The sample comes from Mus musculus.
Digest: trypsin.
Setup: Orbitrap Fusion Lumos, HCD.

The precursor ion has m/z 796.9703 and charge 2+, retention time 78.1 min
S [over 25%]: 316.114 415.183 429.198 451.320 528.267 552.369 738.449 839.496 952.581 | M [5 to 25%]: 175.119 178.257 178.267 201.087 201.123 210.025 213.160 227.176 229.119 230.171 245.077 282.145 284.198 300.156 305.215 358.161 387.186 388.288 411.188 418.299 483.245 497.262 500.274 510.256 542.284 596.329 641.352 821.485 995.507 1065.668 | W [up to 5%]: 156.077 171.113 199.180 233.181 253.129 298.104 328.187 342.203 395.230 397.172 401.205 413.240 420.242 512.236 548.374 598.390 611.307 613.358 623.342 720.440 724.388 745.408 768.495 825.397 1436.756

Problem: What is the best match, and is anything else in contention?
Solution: IDEAVLITWTK[+304.2071] 99%

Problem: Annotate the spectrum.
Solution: 171.113 int. AV | 199.180 int. LI-CO | 201.087 int. EA | 201.123 a(2) | 213.160 int. VL | 227.176 int. LI | 229.119 b(2) | 245.077 int. DE | 282.145 int. EAV-H2O | 284.198 int. AVL | 298.104 int. DEA-H2O | 300.156 int. EAV | 305.215 intact tag | 316.114 int. DEA | 358.161 b(3) | 401.205 a(4) | 411.188 b(4)-H2O | 413.240 int. EAVL | 415.183 int. DEAV | 429.198 b(4) | 451.320 y(1) | 500.274 a(5) | 510.256 b(5)-H2O | 528.267 b(5) | 552.369 y(2) | 613.358 a(6) | 623.342 b(6)-H2O | 641.352 b(6) | 720.440 y(3)-H2O | 738.449 y(3) | 821.485 y(4)-H2O | 839.496 y(4) | 952.581 y(5) | 1065.668 y(6)